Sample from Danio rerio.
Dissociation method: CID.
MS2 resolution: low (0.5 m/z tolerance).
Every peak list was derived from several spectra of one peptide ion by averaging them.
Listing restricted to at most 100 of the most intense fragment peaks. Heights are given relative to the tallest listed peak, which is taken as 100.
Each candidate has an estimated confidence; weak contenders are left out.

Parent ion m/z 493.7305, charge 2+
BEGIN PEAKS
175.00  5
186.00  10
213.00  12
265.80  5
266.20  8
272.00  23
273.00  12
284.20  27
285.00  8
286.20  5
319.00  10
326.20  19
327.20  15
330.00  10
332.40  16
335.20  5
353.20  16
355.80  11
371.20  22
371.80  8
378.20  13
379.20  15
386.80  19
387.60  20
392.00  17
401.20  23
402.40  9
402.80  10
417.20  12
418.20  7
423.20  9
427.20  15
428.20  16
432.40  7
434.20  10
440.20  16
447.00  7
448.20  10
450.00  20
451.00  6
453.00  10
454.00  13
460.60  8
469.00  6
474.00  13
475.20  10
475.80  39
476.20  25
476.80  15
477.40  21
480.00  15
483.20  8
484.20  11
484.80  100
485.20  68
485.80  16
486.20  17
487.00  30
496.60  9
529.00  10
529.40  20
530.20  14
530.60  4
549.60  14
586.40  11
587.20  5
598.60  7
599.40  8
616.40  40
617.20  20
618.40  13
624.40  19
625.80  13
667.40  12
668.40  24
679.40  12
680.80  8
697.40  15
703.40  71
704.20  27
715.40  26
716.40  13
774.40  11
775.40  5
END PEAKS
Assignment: DPASSQEPR (confidence 0.99)
Matched intensity: 31%
Cleavages seen: 6 of 8
Residues the ladder does not order: D1-P2, P8-R9
Assigned peaks:
* 266.20 = b3-18
* 284.20 = b3
* 353.20 = b4-18
* 371.20 = b4
* 401.20 = y3
* 440.20 = b5-18
* 484.80 = prec-18(2+)
* 529.40 = y4
* 586.40 = b6
* 599.40 = y5-17
* 616.40 = y5
* 703.40 = y6
* 715.40 = b7
* 716.40 = b7 13C
* 774.40 = y7
* 775.40 = y7 13C